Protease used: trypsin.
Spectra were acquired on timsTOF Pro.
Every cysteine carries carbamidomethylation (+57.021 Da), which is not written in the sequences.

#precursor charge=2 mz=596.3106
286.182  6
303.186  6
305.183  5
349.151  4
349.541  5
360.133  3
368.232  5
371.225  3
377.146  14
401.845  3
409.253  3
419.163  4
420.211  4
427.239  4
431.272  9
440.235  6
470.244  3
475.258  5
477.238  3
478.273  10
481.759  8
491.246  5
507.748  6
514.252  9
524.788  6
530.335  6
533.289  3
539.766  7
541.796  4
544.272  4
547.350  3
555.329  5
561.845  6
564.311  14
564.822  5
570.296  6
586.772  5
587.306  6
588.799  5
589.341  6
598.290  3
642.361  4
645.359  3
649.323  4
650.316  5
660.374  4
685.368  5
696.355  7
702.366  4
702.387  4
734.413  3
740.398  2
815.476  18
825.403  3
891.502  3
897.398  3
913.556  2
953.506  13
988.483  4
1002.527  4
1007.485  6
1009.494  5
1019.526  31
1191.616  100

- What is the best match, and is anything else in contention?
  TAGM[Oxidation]IGDVKGAR
Certainty: secure

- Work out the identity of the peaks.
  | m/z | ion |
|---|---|
| 1191.616 | p |
| 1019.526 | y10 |
| 815.476 | y8 |
| 377.146 | b4 |
| 564.311 | p-CH4SO++ |
| 953.506 | b11-CH4SO |
| 431.272 | y4 |
| 481.759 | y9++ |
| 530.335 | y5 |
| 587.306 | p-H2O++ |
| 685.368 | y7-NH3 |
| 702.387 | y7 |
| 349.151 | a4 |
| 645.359 | y6 |

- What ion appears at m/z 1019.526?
  The annotation at m/z 1019.526 is y10, which stands for the last 10 residues (GMIGDVKGAR), charge 1+.

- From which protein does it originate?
  Aconitate hydratase (acnA, Q57FS8), residues 654 to 665.

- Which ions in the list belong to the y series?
  y4, y5, y6, y7, y8, y9 and y10.

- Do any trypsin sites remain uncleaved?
  Total missed: 1 (after K9).